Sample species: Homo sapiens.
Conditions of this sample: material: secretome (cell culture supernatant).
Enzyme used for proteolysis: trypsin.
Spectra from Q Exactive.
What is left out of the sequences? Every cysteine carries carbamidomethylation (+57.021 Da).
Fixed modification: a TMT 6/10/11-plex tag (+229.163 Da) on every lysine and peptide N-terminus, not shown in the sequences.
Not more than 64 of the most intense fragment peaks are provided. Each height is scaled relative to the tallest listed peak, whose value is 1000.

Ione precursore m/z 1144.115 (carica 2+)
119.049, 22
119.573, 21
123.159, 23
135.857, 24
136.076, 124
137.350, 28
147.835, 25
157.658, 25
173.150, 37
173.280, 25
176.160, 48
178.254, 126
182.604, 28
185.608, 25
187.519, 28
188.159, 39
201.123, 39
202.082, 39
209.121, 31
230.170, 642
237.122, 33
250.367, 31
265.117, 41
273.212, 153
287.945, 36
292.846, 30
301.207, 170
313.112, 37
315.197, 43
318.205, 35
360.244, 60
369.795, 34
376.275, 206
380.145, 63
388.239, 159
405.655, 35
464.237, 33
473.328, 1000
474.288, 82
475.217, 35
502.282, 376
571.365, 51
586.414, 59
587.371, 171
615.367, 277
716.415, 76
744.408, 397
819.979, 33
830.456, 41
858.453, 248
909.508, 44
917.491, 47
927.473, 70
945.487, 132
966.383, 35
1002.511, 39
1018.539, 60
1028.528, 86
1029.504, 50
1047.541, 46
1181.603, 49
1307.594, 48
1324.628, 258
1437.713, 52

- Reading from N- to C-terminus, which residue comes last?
  Lysine, K.

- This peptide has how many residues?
  16 residues.

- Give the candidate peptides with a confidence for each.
  ASNLENSTYDLYTIPK
Conf.: 99%
Competing matches: none in contention

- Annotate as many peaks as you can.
    376.275 y1+
  473.328 y2+
  586.414 y3+
  301.207 b1+
  388.239 b2+
  502.282 b3+
  615.367 b4+
  744.408 b5+
  858.453 b6+
  945.487 b7+
  1324.628 b10+
  1437.713 b11+
  927.473 b7-H2O+
  1028.528 b8-H2O+
  1029.504 b8-NH3+
  1307.594 b10-NH3+
  273.212 a1+
  360.244 a2+
  474.288 a3+
  587.371 a4+
  716.415 a5+
  830.456 a6+
  917.491 a7+
  202.082 internal SN
  237.122 internal TY-CO
  265.117 internal TY
  380.145 internal TYD
  136.076 immonium Y
  230.170 tag ion

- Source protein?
  Coatomer subunit alpha (COPA, P53621), residues 383 to 398.